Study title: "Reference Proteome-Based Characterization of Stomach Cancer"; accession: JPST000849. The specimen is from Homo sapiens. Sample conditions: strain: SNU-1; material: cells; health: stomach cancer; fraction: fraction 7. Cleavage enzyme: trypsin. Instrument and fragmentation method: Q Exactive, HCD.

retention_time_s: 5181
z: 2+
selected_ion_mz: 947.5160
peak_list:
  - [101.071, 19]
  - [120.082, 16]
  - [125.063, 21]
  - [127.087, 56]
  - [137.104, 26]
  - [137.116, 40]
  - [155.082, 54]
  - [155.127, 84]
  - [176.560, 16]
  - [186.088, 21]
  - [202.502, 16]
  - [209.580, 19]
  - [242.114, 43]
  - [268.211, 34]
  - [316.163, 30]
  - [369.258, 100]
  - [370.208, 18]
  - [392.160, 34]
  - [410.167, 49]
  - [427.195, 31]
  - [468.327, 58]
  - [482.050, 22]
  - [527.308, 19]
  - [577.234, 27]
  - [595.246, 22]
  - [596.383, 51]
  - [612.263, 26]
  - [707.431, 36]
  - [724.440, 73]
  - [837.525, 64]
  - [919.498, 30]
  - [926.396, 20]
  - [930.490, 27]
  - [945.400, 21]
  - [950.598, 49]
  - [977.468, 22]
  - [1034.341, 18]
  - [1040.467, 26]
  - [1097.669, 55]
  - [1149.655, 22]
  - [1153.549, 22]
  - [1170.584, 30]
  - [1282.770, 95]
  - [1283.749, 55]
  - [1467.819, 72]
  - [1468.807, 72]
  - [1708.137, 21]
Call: GPSGQGQGQFLIQQVTLK[Label:13C(6)15N(2)] [0.99]
Elemental formula: C77[13C]6H136N22[15N]2O26 | Theoretical neutral mass: 1893.0200 Da | Intensity explained: 71% | Cleavages seen: 13 of 17 | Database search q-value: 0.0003 | Taxon: Homo sapiens | Observed mass: 1893.017 Da | Stretches of unproven order: G1-P2, G4-Q5, G6-Q7, G8-Q9
Peak assignments: 101.07: imm. Q | 120.08: imm. F | 127.09: a2 | 137.12: y1-H2O | 155.08: b2 | 155.13: y1 | 186.09: int(GQ) | 242.11: b3 | 268.21: y2 | 369.26: y3 | 370.21: int(IQQ) | 410.17: b5-NH3 | 427.20: b5 | 468.33: y4 | 595.25: b7-NH3 | 596.38: y5 | 612.26: b7 | 707.43: y6-NH3 | 724.44: y6 | 837.53: y7 | 926.40: b10-H2O | 950.60: y8 | 1040.47: b11-NH3 | 1097.67: y9 | 1153.55: b12-NH3 | 1170.58: b12 | 1282.77: y11 | 1467.82: y13